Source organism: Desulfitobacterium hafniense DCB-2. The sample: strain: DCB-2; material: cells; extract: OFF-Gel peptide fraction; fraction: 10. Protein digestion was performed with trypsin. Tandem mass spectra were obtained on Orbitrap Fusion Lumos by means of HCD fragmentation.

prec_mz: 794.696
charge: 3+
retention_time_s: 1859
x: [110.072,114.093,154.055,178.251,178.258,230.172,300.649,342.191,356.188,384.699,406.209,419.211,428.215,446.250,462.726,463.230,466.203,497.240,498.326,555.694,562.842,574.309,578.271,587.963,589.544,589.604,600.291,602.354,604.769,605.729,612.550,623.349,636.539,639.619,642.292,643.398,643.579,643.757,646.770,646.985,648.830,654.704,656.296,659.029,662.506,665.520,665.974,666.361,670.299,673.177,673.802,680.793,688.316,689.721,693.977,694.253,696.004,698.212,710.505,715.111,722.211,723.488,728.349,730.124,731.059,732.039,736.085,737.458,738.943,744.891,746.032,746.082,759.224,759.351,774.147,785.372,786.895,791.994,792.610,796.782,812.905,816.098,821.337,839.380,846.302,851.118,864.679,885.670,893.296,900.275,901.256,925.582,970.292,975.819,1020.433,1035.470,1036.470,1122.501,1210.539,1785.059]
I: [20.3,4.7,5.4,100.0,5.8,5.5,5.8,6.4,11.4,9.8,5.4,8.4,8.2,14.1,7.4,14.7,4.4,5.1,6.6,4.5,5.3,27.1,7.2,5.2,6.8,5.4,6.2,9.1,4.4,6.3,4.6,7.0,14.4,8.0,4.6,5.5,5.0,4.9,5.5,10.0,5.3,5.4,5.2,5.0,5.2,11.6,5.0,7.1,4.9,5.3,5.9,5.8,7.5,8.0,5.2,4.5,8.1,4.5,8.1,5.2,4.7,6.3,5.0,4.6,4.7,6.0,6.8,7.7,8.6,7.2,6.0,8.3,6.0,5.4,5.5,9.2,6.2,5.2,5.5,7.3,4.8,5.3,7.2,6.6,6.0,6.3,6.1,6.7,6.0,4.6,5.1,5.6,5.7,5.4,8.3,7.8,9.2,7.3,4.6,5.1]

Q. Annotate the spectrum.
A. 406.209 = y4; 463.230 = y5 +G; 600.291 = y6 +H; 300.649 = y6^2; 728.349 = y7 +Q; 785.372 = y8 +G; 1035.470 = y10 +SY; 1122.501 = y11 +S; 446.250 = b2 +(+229.16)-SE; 574.309 = b3 +Q; 356.188 = b4^2 +H; 384.699 = b5^2 +G; 428.215 = b6^2 +S; 419.211 = b6-H2O^2; 462.726 = b7-H2O^2; 578.271 = b10-H2O^2; 110.072 = immonium H; 230.172 = intact tag; 1036.470 = y10+i

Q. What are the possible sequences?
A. (+229.16)-SEQHGSSSGSSSSYGQHGSGSR [very high, 99%]

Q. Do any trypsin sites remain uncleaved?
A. No.

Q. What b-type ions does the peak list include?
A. b2, b3, b4, b5 and b6.

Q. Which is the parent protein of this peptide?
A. Hornerin (HRNR, Q86YZ3, Homo sapiens), residues 970 to 991.